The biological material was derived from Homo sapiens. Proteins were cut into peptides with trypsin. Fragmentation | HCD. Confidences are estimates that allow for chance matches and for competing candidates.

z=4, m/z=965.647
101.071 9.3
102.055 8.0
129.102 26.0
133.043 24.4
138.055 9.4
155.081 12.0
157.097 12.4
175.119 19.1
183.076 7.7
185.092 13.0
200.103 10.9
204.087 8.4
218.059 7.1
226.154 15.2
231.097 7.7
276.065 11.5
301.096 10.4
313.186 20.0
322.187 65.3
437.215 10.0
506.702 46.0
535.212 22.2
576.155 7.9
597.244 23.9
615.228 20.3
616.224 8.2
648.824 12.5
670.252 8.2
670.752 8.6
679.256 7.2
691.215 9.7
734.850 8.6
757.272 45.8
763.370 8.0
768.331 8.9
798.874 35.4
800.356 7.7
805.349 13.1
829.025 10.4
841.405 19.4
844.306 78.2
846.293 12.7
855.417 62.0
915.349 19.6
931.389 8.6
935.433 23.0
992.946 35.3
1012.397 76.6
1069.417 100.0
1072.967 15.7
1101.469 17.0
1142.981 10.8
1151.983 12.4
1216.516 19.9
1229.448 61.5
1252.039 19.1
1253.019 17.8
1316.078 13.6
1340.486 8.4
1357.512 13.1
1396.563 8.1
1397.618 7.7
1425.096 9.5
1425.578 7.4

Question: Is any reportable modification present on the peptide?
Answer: Yes, carbamidomethylation on C6, deamidation on N8, carbamidomethylation on C17, carbamidomethylation on C19, carbamidomethylation on C25, carbamidomethylation on C30 and carbamidomethylation on C31.

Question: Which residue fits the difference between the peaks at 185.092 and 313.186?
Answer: That is a gap of 128.094, so it matches lysine (K) (residue mass 128.095).

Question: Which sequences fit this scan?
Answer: SPKPVC(+57.02)GN(+0.98)GRLEGNEIC(+57.02)DC(+57.02)GTEAQC(+57.02)GPASC(+57.02)C(+57.02)DFR [almost certain]

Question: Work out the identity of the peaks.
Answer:
y9 1069.417
y6 844.306
y8 1012.397
y2 322.187
b16 2+ 855.417
y10 1229.448
y8 2+ 506.702
y5 757.272
b15 2+ 798.874
b18 2+ 992.946
imm(C(cam)) 133.043
y4 597.244
b17 2+ 935.433
y9 2+ 535.212
y10 2+ 615.228
b3 313.186
b22 2+ 1216.516
y7 915.349
y1 175.119
b23 2+ 1252.039
b20 2+ 1101.469
b19 2+ 1072.967
int PK 226.154
y11 1357.512
b2 185.092
b12 2+ 648.824
b3 2+ 157.097
int GP 155.081
int C(+57.02)D 276.065
int AQ 200.103
b21-H2O 2+ 1142.981
y3 437.215
int PASC(+57.02)C(+57.02)D 691.215
imm(Q) 101.071
b21 3+ 768.331
y11-H2O 2+ 13C 670.752
y11-NH3 1340.486
y11-H2O 2+ 670.252
imm(E) 102.055
int TE 231.097
y11 2+ 679.256
int C(+57.02)G 218.059

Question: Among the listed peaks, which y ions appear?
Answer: y1, y2, y3, y4, y5, y6, y7, y8, y9, y10 and y11.

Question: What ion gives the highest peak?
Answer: The peak at m/z 1069.417 comes from y9, that is, the last 9 residues (GPASCCDFR), charge 1+.

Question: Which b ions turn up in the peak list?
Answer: b2, b3, b12, b15, b16, b17, b18, b19, b20, b21, b22 and b23.

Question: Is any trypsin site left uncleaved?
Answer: The enzyme failed to cut after R10, giving a count of 1.